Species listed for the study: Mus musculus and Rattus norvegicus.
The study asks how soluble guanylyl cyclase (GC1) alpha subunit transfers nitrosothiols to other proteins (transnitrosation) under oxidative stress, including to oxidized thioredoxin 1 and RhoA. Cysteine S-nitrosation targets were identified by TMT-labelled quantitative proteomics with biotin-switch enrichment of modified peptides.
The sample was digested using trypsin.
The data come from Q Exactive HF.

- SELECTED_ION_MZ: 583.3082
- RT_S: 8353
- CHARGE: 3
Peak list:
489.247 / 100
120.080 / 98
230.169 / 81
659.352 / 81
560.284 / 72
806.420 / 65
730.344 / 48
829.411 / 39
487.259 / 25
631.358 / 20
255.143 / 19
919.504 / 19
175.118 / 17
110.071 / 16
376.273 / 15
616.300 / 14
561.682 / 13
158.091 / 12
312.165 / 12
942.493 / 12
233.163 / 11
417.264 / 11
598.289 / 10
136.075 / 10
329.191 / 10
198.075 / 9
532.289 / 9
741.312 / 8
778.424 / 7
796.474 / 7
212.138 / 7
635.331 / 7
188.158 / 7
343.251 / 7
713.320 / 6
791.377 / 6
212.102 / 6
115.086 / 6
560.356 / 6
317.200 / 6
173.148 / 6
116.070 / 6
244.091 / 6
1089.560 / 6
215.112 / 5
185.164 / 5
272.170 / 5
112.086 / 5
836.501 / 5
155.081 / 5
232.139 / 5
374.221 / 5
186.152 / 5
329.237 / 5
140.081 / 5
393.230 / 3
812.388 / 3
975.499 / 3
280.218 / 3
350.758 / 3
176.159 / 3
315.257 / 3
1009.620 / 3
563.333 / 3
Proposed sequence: (tmt)-SGDAVFLVNEGTGPR [confident]
PTMs: a TMT 6/10/11-plex tag on the N-terminus
Explained intensity: 79%
Bonds covered: 13 of 14
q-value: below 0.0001
Observed mass: 1746.903 Da
Annotated peaks:
175.12: y1
272.17: y2
329.19: y3
487.26: y5
616.30: y6
730.34: y7
829.41: y8
942.49: y9
1089.56: y10
317.20: b1
374.22: b2
489.25: b3
560.28: b4
659.35: b5
806.42: b6
919.50: b7
158.09: y1-NH3
255.14: y2-NH3
312.17: y3-NH3
598.29: y6-H2O
713.32: y7-NH3
812.39: y8-NH3
532.29: a4
631.36: a5
778.42: a6
155.08: int(GP)
244.09: int(NE)
112.09: immonium R-NH3
120.08: immonium F
230.17: whole tag